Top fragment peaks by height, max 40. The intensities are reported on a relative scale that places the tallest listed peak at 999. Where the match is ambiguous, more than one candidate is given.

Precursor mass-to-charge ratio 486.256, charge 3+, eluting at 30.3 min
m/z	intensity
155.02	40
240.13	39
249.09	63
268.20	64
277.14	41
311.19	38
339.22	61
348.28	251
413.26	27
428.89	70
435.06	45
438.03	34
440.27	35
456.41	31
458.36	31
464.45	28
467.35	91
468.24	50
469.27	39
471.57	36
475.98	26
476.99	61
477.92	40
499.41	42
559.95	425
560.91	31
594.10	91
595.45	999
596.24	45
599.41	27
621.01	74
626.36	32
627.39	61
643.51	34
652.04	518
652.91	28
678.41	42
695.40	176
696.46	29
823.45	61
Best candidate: GPIAFDALREPDR
Confidence in the match: probable, 90%
Mods: none | Calculated monoisotopic mass: 1455.7470 Da | Explained intensity: 57% | Measured neutral mass: 1455.746 Da
Peak annotations:
y9^2	559.95
y10^2	595.45
y11^2	652.04
y12^3	467.35
b2	155.02
b3	268.20
b4	339.22
a3	240.13

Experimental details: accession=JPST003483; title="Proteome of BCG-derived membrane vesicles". Taxonomy: Mycobacterium tuberculosis variant bovis BCG. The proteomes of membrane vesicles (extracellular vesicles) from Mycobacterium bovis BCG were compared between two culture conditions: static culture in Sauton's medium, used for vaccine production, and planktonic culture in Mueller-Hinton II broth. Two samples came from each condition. The sample: strain: BCG; material: membrane vesicles; extract: SDS-PAGE in-gel tryptic digest. Digestion: trypsin. Acquired on LTQ Orbitrap Velos Pro. The fragment scans are low resolution (about ±0.5 m/z).